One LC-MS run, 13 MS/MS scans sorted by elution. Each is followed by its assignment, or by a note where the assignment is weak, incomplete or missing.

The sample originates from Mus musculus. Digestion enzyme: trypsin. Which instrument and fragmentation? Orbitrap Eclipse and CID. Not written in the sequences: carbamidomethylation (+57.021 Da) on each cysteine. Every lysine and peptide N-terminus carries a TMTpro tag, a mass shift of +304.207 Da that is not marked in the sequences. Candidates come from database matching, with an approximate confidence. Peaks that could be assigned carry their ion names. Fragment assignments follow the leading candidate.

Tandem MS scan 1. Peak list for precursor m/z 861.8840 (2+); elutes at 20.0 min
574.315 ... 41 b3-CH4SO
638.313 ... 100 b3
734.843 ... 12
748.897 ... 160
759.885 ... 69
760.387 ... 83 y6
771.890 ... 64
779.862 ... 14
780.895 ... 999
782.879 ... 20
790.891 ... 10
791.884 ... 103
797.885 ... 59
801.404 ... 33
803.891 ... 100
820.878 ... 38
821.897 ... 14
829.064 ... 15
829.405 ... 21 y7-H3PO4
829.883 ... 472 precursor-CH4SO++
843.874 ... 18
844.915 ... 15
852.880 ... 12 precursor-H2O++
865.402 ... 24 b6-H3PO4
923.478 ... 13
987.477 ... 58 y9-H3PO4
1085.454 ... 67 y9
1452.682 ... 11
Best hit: M[+15.9949]ADTGS[+79.9663]PGM[+15.9949]QRR (0.85)
Species: Mus musculus

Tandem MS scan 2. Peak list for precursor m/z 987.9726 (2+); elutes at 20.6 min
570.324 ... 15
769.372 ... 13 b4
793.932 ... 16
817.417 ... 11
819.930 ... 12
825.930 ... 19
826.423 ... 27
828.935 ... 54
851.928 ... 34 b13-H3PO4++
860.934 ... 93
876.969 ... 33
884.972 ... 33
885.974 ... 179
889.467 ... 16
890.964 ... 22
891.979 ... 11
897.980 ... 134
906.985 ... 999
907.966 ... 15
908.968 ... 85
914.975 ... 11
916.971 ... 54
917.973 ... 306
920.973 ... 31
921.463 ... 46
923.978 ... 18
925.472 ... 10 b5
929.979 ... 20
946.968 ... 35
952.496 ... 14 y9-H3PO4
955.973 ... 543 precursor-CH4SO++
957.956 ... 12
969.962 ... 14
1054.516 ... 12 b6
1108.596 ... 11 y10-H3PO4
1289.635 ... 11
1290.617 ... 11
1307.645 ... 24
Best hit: M[+15.9949]TSERERAPS[+79.9663]PASR (0.50); alternatively M[+15.9949]TSERERAPSPAS[+79.9663]R (0.40)
Species: Mus musculus

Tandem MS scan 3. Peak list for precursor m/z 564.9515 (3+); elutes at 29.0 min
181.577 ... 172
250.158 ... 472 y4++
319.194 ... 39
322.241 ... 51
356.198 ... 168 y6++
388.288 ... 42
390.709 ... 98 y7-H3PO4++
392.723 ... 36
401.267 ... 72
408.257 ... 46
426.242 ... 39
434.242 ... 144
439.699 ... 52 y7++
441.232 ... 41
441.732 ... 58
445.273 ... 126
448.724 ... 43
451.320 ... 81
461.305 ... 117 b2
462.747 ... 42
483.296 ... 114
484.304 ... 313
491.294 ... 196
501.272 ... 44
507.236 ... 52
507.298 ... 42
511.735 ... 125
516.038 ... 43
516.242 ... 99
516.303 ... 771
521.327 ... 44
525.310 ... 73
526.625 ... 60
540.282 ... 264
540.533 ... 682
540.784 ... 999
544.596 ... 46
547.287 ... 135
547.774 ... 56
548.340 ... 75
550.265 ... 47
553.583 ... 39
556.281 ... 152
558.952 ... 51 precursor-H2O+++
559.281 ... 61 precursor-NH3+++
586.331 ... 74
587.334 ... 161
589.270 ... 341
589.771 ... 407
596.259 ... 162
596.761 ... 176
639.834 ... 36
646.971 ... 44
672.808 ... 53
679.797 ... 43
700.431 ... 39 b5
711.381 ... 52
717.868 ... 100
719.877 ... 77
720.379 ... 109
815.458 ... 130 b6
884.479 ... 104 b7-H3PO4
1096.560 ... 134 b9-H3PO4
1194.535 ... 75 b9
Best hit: GVAPADS[+79.9663]PDAPRR (0.90)
Species: Mus musculus

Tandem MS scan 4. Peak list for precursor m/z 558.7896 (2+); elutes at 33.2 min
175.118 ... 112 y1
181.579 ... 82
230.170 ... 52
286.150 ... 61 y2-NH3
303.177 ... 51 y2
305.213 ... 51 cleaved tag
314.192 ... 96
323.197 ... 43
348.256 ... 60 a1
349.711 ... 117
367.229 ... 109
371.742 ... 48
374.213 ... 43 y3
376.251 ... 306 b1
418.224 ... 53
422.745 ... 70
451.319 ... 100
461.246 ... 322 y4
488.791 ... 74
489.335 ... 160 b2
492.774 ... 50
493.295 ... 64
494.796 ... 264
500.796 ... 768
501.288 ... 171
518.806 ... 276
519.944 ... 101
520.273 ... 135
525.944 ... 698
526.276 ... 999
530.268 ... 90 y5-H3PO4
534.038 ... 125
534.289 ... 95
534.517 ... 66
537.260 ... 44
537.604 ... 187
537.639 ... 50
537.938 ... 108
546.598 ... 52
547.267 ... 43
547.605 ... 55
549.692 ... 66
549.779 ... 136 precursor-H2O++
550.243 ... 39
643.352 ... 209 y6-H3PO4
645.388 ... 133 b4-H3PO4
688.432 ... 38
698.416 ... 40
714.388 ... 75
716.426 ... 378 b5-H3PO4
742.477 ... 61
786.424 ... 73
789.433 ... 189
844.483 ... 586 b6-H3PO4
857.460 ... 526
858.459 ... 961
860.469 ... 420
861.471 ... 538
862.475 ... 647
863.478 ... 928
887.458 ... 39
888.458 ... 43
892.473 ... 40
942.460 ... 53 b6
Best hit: ALS[+79.9663]SAQR (0.90); alternatively ALSS[+79.9663]AQR (0.05)
Species: Mus musculus

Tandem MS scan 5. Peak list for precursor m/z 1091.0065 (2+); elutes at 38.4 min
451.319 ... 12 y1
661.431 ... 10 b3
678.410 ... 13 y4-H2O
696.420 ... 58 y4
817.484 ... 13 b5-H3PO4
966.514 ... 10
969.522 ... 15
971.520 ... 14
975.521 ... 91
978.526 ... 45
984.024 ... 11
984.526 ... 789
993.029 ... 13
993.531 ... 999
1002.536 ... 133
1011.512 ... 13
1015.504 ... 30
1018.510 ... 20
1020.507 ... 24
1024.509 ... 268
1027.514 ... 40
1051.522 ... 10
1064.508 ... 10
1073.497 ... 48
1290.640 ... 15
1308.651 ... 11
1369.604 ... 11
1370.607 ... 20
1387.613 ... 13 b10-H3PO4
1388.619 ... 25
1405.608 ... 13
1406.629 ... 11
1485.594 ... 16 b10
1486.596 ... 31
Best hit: SRLSS[+79.9663]SSS[+79.9663]NDSGTK (0.15); alternatively SRLSS[+79.9663]SS[+79.9663]SNDSGTK (0.15); alternatively SRLSS[+79.9663]S[+79.9663]SSNDSGTK (0.10); alternatively SRLS[+79.9663]SSS[+79.9663]SNDSGTK (0.10)

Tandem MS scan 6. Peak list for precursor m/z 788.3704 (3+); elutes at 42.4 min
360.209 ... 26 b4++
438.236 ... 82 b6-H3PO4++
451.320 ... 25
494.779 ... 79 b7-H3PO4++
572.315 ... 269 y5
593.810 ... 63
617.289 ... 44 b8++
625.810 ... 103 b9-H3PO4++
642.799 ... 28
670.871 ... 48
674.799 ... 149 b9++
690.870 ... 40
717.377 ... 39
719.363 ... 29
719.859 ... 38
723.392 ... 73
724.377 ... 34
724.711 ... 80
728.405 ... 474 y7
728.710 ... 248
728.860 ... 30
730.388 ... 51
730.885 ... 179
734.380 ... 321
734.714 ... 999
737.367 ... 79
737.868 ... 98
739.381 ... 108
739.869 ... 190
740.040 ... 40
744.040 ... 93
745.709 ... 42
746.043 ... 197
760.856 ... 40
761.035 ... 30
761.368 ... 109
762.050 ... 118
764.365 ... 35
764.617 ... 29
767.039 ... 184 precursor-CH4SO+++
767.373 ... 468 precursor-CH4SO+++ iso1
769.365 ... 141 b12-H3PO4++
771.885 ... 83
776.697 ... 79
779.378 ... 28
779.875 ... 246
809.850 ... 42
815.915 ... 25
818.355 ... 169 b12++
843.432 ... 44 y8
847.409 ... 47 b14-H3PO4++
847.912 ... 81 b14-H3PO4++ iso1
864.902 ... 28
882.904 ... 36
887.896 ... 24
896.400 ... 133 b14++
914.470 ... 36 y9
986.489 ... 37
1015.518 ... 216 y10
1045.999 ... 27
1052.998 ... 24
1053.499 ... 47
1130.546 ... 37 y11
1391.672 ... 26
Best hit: GSNRSS[+79.9663]LM[+15.9949]DTADGVPVNSR (0.55); alternatively GSNRS[+79.9663]SLM[+15.9949]DTADGVPVNSR (0.40)
Species: Mus musculus

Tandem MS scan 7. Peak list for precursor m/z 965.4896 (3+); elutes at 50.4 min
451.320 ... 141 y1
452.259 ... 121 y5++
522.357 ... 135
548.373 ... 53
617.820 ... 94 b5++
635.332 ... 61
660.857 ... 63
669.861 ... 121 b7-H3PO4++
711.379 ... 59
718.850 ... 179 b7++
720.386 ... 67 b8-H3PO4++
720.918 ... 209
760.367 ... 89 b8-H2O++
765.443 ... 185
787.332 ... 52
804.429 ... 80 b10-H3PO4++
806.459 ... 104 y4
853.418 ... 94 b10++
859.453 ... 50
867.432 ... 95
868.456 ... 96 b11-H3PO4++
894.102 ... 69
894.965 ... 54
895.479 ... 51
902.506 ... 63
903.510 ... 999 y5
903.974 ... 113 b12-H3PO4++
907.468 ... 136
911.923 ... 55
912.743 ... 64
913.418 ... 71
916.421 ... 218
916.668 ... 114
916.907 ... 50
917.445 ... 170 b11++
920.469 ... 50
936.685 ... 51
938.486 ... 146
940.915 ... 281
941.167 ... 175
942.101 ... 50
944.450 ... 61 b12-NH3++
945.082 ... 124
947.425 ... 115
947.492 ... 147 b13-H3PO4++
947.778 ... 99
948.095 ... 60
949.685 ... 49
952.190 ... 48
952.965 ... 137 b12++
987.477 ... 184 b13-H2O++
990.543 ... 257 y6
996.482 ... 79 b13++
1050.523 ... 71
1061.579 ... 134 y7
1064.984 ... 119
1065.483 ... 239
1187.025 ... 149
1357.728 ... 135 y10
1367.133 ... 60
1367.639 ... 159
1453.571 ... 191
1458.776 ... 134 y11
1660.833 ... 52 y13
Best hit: KSS[+79.9663]QDSDTPAQASPPEEK (0.55); alternatively KS[+79.9663]SQDSDTPAQASPPEEK (0.40)
Species: Mus musculus

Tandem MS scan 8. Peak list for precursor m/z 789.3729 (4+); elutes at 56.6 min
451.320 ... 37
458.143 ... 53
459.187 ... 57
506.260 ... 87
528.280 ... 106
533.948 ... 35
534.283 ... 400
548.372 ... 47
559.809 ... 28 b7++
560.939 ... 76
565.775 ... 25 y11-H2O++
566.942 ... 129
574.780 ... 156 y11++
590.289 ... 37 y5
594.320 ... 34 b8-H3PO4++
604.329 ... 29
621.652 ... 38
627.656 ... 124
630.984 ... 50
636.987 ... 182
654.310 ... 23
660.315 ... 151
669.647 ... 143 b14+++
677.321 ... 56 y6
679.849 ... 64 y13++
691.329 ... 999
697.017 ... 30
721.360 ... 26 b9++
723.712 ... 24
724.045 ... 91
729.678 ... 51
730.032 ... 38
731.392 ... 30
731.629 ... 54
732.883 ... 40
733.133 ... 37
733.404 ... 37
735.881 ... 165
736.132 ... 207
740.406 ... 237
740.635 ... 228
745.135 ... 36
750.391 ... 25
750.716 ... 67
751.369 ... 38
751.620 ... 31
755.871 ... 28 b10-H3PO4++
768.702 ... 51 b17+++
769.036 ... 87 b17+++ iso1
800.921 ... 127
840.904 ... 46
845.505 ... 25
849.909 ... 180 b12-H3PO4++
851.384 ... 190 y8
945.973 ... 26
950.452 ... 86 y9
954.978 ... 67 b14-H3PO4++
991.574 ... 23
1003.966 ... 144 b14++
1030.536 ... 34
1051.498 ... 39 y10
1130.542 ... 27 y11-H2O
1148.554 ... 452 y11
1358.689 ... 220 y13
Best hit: LREQGTES[+79.9663]RS[+79.9663]STPLPTVSSSAENTR (0.35); alternatively LREQGTES[+79.9663]RSST[+79.9663]PLPTVSSSAENTR (0.25); alternatively LREQGTES[+79.9663]RSS[+79.9663]TPLPTVSSSAENTR (0.10); alternatively LREQGT[+79.9663]ESRS[+79.9663]STPLPTVSSSAENTR (0.05)

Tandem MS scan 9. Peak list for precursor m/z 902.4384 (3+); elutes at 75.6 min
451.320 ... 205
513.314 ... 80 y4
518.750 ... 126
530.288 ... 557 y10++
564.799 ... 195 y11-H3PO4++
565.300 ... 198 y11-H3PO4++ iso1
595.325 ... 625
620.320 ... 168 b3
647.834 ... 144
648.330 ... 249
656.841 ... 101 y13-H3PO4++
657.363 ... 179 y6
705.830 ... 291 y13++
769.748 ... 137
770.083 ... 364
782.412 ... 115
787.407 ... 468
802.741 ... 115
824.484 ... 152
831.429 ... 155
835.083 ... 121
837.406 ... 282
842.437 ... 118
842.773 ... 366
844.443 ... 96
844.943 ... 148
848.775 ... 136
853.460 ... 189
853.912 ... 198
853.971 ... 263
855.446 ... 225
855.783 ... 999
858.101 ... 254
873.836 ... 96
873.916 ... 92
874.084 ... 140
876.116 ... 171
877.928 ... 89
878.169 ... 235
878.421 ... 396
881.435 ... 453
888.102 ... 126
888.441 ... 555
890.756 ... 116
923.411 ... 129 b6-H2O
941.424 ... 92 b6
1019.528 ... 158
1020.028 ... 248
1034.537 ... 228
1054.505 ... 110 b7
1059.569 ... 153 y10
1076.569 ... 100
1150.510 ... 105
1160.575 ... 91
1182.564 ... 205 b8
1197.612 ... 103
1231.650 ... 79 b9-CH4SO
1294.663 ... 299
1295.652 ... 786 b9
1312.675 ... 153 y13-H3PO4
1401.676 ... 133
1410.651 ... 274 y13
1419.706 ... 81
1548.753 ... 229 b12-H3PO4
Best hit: EADM[+15.9949]SSIQIPSS[+79.9663]PPAHGSPQLR (0.85)
Species: Mus musculus

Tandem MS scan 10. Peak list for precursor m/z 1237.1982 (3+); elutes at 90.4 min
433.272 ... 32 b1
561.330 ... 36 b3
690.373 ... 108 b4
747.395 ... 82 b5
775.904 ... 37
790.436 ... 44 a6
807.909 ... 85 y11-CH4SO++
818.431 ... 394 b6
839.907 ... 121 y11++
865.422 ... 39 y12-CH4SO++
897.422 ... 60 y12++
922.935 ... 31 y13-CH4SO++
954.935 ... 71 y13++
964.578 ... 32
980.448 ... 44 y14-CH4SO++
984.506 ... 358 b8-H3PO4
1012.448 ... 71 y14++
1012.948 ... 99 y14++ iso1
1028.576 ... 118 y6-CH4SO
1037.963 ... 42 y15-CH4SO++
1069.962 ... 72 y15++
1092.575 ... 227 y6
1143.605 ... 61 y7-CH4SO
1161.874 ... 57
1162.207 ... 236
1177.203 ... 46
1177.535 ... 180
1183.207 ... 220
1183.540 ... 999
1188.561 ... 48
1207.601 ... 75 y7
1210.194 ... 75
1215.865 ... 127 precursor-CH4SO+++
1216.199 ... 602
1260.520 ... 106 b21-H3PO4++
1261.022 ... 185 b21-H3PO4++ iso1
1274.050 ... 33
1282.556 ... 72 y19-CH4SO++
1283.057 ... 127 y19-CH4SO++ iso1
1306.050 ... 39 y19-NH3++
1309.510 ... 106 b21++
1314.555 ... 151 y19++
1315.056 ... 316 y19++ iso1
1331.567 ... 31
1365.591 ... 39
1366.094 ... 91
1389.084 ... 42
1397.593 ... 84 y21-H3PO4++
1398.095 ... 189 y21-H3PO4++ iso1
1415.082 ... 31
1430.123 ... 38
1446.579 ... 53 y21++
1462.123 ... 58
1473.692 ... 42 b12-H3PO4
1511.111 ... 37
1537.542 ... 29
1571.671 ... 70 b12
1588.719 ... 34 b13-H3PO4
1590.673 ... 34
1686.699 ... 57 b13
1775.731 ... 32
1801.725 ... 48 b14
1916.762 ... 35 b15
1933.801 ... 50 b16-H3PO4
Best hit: QGAEGAPS[+79.9663]PNYDDDDDERADDSLFM[+15.9949]M[+15.9949]K (0.99)
Species: Mus musculus

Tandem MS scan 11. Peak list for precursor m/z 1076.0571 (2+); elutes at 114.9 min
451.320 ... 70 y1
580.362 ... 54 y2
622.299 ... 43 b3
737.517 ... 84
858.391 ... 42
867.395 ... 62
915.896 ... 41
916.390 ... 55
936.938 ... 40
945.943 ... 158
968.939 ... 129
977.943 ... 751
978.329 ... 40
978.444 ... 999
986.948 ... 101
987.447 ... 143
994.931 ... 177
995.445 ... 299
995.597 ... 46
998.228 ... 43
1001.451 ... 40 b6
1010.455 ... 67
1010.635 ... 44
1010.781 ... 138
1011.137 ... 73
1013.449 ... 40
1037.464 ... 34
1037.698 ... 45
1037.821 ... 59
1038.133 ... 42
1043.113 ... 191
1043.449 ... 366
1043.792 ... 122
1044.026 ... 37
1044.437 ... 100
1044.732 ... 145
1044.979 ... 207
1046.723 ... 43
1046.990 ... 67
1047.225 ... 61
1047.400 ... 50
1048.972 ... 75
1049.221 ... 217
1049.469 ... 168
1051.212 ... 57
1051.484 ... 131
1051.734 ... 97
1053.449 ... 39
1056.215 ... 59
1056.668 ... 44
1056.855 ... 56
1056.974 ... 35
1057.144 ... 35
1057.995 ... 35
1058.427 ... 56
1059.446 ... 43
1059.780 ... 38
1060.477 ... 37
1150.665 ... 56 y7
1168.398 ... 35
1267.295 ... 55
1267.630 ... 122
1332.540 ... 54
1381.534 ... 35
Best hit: DSDS[+79.9663]VILTLQDEK (0.85)
Species: Mus musculus

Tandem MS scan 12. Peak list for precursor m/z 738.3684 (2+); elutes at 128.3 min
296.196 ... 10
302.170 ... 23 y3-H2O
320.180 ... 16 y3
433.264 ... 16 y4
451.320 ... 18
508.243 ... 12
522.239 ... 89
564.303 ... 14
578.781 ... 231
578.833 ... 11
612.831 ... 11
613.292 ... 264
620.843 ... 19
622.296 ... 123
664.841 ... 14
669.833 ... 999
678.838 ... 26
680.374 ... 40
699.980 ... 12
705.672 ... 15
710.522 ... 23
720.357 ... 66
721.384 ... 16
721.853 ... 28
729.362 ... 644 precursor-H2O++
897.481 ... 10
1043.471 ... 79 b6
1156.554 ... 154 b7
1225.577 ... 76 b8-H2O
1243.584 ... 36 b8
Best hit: SQDS[+79.9663]QILSLT (0.65); alternatively S[+79.9663]QDSQILSLT (0.25)
Species: Mus musculus

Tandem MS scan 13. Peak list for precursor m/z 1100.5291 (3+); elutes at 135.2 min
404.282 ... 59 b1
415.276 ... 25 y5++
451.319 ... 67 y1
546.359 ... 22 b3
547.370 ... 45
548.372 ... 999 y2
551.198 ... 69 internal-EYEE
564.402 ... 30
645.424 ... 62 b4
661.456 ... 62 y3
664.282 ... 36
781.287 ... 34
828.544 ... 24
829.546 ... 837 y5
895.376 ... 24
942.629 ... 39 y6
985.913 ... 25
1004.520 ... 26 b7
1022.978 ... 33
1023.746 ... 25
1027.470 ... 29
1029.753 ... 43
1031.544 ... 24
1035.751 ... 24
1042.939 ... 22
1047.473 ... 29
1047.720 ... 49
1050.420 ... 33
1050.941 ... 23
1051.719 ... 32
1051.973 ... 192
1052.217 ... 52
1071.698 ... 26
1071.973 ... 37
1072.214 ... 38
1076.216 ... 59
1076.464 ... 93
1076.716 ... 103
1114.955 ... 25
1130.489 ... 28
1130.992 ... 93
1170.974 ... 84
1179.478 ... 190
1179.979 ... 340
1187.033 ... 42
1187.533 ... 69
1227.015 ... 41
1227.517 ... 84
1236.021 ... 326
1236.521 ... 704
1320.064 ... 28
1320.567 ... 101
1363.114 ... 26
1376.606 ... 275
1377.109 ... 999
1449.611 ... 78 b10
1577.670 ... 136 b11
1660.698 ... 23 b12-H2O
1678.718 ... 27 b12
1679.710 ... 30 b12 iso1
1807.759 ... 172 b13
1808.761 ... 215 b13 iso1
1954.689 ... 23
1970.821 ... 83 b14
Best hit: VAAVDDESDY[+79.9663]QTEYEEELPAIPK (0.90); alternatively VAAVDDES[+79.9663]DYQTEYEEELPAIPK (0.10)
Species: Mus musculus